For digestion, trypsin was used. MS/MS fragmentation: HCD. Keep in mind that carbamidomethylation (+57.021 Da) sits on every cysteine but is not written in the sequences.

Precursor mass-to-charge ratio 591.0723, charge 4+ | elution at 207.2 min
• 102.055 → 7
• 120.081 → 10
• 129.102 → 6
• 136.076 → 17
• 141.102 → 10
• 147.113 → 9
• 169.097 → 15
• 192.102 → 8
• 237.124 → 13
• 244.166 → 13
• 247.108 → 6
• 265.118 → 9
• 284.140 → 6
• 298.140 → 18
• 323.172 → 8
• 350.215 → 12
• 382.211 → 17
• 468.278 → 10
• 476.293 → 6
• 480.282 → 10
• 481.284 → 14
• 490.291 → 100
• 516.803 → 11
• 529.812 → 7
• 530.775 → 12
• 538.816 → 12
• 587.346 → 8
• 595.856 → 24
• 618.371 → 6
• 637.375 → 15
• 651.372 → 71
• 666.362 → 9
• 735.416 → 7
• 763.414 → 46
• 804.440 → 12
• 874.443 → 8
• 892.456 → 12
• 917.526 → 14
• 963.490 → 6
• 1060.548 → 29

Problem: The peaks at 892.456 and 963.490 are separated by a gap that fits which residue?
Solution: The two peaks differ by 71.034; this matches alanine (A), residue mass 71.037.

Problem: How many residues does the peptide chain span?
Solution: It contains 21 residues.

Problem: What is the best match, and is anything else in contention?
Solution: PPLGPLRFTPPQPAEPWSFVK [firm]

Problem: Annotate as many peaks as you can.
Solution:
102.055	E immonium
120.081	F immonium
129.102	y1-H2O+
141.102	internal PA-CO
147.113	y1+
169.097	internal PA
284.140	internal PW
298.140	internal PAE
323.172	internal PPQ
382.211	y6++
480.282	y4+
481.284	b9-H2O++
490.291	b9++
529.812	b10-H2O++
530.775	y9++
538.816	b10++
587.346	b11++
651.372	b12++
666.362	y5+
735.416	b14++
763.414	y6+
874.443	y7-H2O+
892.456	y7+
963.490	y8+
1060.548	y9+